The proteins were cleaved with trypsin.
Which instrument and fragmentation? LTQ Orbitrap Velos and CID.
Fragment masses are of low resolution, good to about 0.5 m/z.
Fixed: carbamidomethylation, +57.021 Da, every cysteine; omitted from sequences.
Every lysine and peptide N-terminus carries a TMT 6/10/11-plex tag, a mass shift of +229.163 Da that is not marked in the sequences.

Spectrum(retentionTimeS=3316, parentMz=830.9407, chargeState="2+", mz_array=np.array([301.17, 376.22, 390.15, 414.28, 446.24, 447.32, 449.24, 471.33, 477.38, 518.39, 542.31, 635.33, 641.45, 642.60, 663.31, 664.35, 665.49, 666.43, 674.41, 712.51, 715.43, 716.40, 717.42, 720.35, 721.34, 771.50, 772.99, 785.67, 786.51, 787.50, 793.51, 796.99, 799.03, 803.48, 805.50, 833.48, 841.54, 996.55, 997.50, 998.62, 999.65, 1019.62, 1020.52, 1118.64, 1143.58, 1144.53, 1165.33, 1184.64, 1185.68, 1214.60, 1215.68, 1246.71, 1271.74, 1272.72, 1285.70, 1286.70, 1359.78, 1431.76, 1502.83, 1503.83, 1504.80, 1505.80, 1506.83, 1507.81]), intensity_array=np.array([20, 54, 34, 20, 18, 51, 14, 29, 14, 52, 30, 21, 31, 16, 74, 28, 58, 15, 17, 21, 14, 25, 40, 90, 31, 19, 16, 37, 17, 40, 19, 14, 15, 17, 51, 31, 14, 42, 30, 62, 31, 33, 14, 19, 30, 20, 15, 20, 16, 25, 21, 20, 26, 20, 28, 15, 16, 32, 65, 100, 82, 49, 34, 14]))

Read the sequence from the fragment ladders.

With a charge of 2+, the precursor at m/z 830.9407 amounts to 1659.867 Da as a neutral molecule.

y ladder from the C-terminus, baseline water + proton = 19.018:
y1 376.22: +357.20 = K(+229.16)
y2 447.32: +71.10 = A
y3 518.39: +71.07 = A
y4 665.49: +147.10 = F
y 998.62: +333.13 = a mass that would fit F + W, or M(+15.99) + W
y 1184.64: +186.02 = a mass that would fit W, or A + D, or E + G, or S + V
y 1271.74: +87.10 = S
Last y -> MH+ (whole peptide): 389.13 = C(+57.02) with the terminal +229.16

Starting from a proton (1.007), the b series reads from the N-terminus:
b1 390.15: +389.14 = C(+57.02) with the terminal +229.16
b2 477.38: +87.23 = S
b 663.31: +185.93 = a mass that would fit W, or A + D, or E + G, or S + V
b 720.35: +57.04 = G
b 833.48: +113.13 = L/I
b 996.55: +163.07 = Y
b 1143.58: +147.03 = F
b 1214.60: +71.02 = A
b 1285.70: +71.10 = A
From: last b ion; to: whole peptide (MH+ - H2O); difference: 357.16 = K(+229.16)

Together the steps give CS[185.93]GLYFAAK, with each open stretch written as its mass. L stands for leucine or isoleucine, which have the same mass.

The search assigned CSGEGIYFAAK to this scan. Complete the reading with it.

185.93 Da is GE, whose residues add up to 186.064.
The peptide's calculated mass is 1659.870 Da.

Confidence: very strong
Assigned peaks: y1 = 376.22; b1 = 390.15; y2 = 447.32; a2 = 449.24; y6^2 = 471.33; b2 = 477.38; y3 = 518.39; a4 = 635.33; b4 = 663.31; b4 13C = 664.35; y4 = 665.49; y4 13C = 666.43; b5 = 720.35; b5 13C = 721.34; b6 = 833.48; b7 = 996.55; b7 13C = 997.50; y7 = 998.62; y7 13C = 999.65; b8 = 1143.58; b8 13C = 1144.53; y9 = 1184.64; y9 13C = 1185.68; b9 = 1214.60; b9 13C = 1215.68; y10 = 1271.74; y10 13C = 1272.72; b10 = 1285.70; b10 13C = 1286.70